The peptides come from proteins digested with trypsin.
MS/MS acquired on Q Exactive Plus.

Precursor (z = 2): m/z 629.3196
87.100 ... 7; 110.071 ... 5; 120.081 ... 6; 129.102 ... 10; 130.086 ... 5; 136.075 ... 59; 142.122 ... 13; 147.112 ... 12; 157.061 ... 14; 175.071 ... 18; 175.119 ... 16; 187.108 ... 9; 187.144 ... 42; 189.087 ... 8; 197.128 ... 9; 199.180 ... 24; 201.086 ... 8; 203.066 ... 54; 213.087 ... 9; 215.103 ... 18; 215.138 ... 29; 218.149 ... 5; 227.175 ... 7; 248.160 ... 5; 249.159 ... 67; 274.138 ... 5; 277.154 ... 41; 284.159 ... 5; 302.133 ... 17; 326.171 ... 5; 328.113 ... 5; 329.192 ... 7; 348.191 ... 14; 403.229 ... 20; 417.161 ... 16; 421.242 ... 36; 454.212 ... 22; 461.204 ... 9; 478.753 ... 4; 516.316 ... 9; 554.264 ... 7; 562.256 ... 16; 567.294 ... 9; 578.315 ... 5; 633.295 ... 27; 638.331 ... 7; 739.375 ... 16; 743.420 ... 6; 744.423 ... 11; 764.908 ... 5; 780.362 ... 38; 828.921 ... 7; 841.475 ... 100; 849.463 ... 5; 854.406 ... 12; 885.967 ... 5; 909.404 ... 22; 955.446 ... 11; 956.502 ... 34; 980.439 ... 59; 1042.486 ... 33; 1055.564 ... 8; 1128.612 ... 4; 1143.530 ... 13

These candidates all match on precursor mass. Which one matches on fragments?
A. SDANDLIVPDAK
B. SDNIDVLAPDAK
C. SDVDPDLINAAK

(C)
b and y ion matches: 4 for A, 4 for B and 13 for C.

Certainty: 99%
Interpreted peaks: y1-18 at 129.10 | y1-17 at 130.09 | y1 at 147.11 | a2 at 175.07 | b2 at 203.07 | y2 at 218.15 | a3 at 274.14 | b3 at 302.13 | internal PDL at 326.17 | internal DPD at 328.11 | y4 at 403.23 | b4 at 417.16 | y8^2 at 421.24 | y9^2 at 478.75 | y5 at 516.32 | y7 at 744.42 | y8 at 841.48 | y9 at 956.50 | y10 at 1055.56
Looks chimeric with: YLAEFATGNDR [z=2] - y1 at 175.12 | b2 at 277.15 | b3 at 348.19 | y5 at 562.26 | y6 at 633.30 | y7 at 780.36 | y8 at 909.40 | y9 at 980.44